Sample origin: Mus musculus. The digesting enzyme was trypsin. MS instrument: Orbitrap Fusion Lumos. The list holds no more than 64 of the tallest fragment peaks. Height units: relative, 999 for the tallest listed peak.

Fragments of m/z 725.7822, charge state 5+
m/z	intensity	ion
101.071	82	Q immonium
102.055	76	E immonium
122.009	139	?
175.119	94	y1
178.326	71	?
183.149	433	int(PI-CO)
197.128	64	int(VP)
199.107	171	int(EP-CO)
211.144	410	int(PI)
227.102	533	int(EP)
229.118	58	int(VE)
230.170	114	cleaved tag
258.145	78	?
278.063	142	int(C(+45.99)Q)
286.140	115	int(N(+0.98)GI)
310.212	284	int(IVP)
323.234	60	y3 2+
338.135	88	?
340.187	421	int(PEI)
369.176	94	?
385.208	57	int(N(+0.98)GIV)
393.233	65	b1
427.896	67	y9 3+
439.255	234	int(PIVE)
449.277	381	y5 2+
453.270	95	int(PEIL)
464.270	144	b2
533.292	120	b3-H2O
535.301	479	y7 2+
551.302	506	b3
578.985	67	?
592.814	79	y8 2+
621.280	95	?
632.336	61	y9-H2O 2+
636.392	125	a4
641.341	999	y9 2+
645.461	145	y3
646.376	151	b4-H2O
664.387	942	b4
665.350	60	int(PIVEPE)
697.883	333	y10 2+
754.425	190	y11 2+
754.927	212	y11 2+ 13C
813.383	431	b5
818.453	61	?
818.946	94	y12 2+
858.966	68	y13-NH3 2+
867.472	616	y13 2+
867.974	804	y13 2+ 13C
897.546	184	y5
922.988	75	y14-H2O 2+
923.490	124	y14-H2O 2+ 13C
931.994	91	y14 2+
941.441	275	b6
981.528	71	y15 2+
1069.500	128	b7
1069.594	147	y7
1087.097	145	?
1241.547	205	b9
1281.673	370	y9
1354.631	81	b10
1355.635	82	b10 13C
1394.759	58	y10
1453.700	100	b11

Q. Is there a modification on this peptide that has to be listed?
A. Yes. Modification list: a TMT 6/10/11-plex tag on the N-terminus, methylthio (MMTS) blocking on C5, deamidation on N8 and a TMT 6/10/11-plex tag on K27.

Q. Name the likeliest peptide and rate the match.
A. (+229.16)-YASIC(+45.99)QQN(+0.98)GIVPIVEPEILPDGDHDLK(+229.16)R 0.95